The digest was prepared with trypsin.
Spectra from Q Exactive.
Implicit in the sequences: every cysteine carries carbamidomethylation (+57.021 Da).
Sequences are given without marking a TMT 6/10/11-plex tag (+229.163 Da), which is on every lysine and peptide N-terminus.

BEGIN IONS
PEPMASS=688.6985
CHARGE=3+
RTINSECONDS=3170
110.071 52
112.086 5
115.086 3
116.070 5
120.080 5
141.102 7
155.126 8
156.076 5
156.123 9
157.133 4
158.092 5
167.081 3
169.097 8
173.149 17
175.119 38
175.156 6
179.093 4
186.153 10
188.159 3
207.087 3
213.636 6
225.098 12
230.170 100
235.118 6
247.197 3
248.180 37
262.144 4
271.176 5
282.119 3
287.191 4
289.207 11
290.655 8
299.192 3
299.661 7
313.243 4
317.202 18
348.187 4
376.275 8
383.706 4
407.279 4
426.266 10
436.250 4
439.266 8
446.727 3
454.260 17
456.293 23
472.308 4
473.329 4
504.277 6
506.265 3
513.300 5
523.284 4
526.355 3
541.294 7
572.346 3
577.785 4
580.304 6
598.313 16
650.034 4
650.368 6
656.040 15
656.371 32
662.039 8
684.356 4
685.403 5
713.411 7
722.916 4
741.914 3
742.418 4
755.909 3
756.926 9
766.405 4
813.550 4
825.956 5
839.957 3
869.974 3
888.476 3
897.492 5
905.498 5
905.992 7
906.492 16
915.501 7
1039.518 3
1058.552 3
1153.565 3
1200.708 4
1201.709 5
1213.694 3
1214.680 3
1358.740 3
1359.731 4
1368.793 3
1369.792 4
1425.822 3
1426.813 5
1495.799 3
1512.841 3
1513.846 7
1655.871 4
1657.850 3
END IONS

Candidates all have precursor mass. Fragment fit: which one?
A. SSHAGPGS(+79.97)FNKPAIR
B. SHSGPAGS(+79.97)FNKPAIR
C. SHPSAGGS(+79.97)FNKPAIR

Chosen: B (SHSGPAGS(+79.97)FNKPAIR). Matched fragment ions of the b and y series: 8 for A, 12 for B and 8 for C.

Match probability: 99%
Annotation: 110.071 H immonium | 112.086 R-NH3 immonium | 120.080 F immonium | 141.102 internal PA-CO | 158.092 y1-NH3 | 169.097 internal PA | 175.119 y1 | 207.087 internal HS-H2O | 225.098 internal HS | 230.170 tag ion | 262.144 b3-H2O^2 | 271.176 y2-NH3 | 282.119 internal HSG | 289.207 a1 | 290.655 b4-H2O^2 | 299.661 b4^2 | 317.202 b1 | 348.187 b5^2 | 383.706 b6^2 | 407.279 y5^2 | 426.266 a2 | 436.250 b2-H2O | 439.266 y4-NH3 | 446.727 b8-H3PO4^2 | 454.260 b2 | 456.293 y4 | 472.308 internal NK | 513.300 a3 | 523.284 b3-H2O | 526.355 internal KPA | 541.294 b3 | 572.346 y8-H3PO4^2 | 580.304 b4-H2O | 598.313 b4 | 656.040 precursor-H3PO4^3 | 656.371 precursor-H3PO4^3 M+1 | 713.411 y12-H3PO4^2 | 755.909 b11-H3PO4^2 | 756.926 y13-H3PO4^2 | 766.405 b6 | 813.550 y5 | 839.957 b13-H3PO4^2 | 1039.518 b9-H3PO4 | 1153.565 b10-H3PO4 | 1200.708 y9-H3PO4 | 1201.709 y9-H3PO4 M+1 | 1368.793 y11-H3PO4 | 1369.792 y11-H3PO4 M+1 | 1425.822 y12-H3PO4 | 1512.841 y13-H3PO4